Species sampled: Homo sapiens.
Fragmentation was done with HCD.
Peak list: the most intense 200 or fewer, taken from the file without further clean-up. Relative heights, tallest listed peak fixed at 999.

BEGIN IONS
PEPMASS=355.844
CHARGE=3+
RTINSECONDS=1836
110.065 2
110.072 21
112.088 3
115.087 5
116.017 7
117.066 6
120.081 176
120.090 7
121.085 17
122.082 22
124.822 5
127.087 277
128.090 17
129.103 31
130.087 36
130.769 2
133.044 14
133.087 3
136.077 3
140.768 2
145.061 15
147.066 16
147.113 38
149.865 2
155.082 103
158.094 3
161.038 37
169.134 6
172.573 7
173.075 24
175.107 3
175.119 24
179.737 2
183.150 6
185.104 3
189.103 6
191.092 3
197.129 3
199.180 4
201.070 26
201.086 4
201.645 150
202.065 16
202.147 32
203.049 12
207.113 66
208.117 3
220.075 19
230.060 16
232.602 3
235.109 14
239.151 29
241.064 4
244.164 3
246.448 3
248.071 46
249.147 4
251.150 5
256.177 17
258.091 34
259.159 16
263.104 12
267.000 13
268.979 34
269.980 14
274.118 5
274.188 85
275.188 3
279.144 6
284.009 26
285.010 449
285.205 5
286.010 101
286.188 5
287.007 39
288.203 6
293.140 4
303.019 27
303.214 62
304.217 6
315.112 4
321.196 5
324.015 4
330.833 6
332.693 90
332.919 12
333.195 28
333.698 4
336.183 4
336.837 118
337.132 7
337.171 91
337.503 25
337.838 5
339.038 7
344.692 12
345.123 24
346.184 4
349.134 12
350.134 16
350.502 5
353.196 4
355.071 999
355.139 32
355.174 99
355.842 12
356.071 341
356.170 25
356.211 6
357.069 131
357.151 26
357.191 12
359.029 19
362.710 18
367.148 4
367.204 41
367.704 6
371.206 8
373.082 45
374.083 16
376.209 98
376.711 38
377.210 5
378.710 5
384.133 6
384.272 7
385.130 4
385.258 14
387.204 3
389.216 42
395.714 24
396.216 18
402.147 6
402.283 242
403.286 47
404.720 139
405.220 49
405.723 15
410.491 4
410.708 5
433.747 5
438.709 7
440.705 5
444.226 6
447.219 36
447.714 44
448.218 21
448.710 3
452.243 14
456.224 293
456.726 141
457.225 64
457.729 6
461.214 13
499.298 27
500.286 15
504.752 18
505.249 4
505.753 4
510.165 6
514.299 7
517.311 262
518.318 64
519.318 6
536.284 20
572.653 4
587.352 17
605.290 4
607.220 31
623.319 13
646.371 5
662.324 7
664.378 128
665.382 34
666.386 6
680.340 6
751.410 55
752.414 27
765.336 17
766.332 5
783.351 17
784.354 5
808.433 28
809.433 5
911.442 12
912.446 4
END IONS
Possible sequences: {"PC[Carbamidomethyl]GSFDVRK": 0.99}
Modifications: carbamidomethylation on C2
Calculated mass: 1064.5073 Da
Source protein: ATP-dependent RNA helicase DHX30 (DHX30, Q7L2E3)
Precursor neutral mass: 1064.510 Da
Stretches of unproven order: P1-C2
Annotation: {"517.311": "y4+", "402.283": "y3+", "120.081": "immonium F", "201.645": "y3++", "404.720": "y7++", "664.378": "y5+", "376.209": "y6++", "332.693": "y5++", "518.318": "y4+ 13C", "303.214": "y2+", "751.410": "y6+", "405.220": "y7++ 13C", "403.286": "y3+ 13C", "367.204": "y6-H2O++", "147.113": "y1+", "376.711": "y6++ 13C", "130.087": "y1-NH3+", "258.091": "b2+", "665.382": "y5+ 13C", "202.147": "y3++ 13C", "129.103": "y1-H2O+", "808.433": "y7+", "333.195": "y5++ 13C", "499.298": "y4-H2O+", "752.414": "y6+ 13C", "395.714": "y7-H2O++", "396.216": "y7-H2O++ 13C", "121.085": "immonium F 13C", "350.134": "internal SFD", "259.159": "y4++", "405.723": "y7++ 13C2", "500.286": "y4-NH3+", "385.258": "y3-NH3+", "133.044": "immonium C(cam)", "355.842": "precursor+++", "371.206": "internal DVR", "384.272": "y3-H2O+", "402.147": "b4+", "304.217": "y2+ 13C", "666.386": "y5+ 13C2", "367.704": "y6-H2O++ 13C", "519.318": "y4+ 13C2", "384.133": "b4-H2O+", "377.210": "y6++ 13C2", "285.205": "y2-H2O+", "809.433": "y7+ 13C", "286.188": "y2-NH3+", "646.371": "y5-H2O+", "315.112": "b3+", "333.698": "y5++ 13C2", "112.088": "immonium R-NH3"}